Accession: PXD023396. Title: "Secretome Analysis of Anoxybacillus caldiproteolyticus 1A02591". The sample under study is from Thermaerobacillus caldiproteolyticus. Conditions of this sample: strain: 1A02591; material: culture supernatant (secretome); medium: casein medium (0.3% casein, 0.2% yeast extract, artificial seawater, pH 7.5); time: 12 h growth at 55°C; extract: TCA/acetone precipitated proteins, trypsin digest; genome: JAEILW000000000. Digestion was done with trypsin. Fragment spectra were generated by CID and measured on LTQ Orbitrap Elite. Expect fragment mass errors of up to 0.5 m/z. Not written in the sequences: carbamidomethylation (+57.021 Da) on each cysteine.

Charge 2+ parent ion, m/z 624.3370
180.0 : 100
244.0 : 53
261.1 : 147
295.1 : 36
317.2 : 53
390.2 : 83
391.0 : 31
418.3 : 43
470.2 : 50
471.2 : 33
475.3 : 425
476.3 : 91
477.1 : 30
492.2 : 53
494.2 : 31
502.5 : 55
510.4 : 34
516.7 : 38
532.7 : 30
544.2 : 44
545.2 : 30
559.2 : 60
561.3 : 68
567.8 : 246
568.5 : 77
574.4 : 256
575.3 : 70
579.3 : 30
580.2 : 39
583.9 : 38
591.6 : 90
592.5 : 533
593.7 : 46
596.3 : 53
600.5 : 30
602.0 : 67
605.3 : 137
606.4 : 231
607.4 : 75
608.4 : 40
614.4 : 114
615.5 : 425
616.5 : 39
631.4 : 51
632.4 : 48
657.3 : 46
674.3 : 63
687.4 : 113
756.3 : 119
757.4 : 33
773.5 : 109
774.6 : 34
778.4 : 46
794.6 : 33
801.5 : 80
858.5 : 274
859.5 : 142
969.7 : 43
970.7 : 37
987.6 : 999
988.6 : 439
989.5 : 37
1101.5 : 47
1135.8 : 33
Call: IM[Oxidation]EGNLVGTGLK
Reliability: 99%
PTMs: oxidation on M2
Molecular formula: C53H94N14O18S
Calculated mass: 1246.6591 Da
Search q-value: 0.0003
Taxon: Thermaerobacillus caldiproteolyticus
Order taken from the database: G10-L11
Interpreted peaks:
  987.6 y10
  475.3 y5
  615.5 precursor-H2O²⁺
  858.5 y9
  574.4 y6
  567.8 y11²⁺
  261.1 b2
  859.5 y9 isotope
  756.3 b7-NH3
  687.4 y7
  773.5 b7
  476.3 y5 isotope
  390.2 b3
  801.5 y8
  575.3 y6 isotope
  561.3 b5
  674.3 b6
  317.2 y3
  1101.5 b11
  657.3 b6-NH3
  544.2 b5-NH3
  418.3 y4
  774.6 b7 isotope
  757.4 b7-NH3 isotope
  391.0 b3 isotope